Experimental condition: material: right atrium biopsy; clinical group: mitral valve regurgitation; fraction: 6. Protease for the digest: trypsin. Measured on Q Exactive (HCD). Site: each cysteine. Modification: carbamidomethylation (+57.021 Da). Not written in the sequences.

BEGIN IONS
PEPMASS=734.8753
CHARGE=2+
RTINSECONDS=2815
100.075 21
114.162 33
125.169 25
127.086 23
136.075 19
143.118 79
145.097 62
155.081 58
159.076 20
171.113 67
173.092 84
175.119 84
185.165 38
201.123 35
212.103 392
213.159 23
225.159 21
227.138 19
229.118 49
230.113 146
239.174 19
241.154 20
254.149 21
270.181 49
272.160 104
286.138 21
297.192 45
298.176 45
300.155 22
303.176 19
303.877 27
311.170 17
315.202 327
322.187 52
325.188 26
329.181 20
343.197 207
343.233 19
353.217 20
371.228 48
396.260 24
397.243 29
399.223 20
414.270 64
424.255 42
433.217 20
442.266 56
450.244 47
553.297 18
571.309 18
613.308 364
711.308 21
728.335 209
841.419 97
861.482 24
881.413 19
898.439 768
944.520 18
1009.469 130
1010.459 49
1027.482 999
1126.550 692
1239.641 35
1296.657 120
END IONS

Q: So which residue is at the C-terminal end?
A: Arginine, R.

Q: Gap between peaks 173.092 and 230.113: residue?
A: The two peaks differ by 57.021; this matches glycine (G), residue mass 57.021.

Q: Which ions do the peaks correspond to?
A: 175.119: y1 +R | 322.187: y2 +F | 450.244: y3 +Q | 613.308: y4 +Y | 728.335: y5 +D | 841.419: y6 +L | 898.439: y7 +G | 1027.482: y8 +E | 1126.550: y9 +V | 1239.641: y10 +L | 1296.657: y11 +G | 173.092: b2 +AT | 230.113: b3 +G | 343.197: b4 +L | 442.266: b5 +V | 571.309: b6 +E | 433.217: y3-NH3 | 711.308: y5-NH3 | 881.413: y7-NH3 | 1009.469: y8-H2O | 1010.459: y8-NH3 | 155.081: b2-H2O | 212.103: b3-H2O | 325.188: b4-H2O | 424.255: b5-H2O | 553.297: b6-H2O | 145.097: a2 | 315.202: a4 | 414.270: a5 | 143.118: int(GL-CO) | 159.076: int(TG) | 171.113: int(GL) | 185.165: int(LV-CO) | 201.123: int(VE-CO) | 213.159: int(LV) | 229.118: int(VE) | 254.149: int(TGL-H2O) | 270.181: int(GLV) | 272.160: int(TGL) | 286.138: int(VEG) | 300.155: int(EGL) | 371.228: int(TGLV) | 399.223: int(GLVE) | 136.075: Imm-Y

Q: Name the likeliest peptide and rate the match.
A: ATGLVEGLDYQFR (0.99)

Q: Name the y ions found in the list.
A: y1, y2, y3, y4, y5, y6, y7, y8, y9, y10 and y11.

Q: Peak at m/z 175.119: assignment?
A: m/z 175.119 corresponds to y1, i.e. the last residue (R), charge 1+.

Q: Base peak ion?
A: Assignment for m/z 1027.482: y8, i.e. the last 8 residues (EGLDYQFR), charge 1+.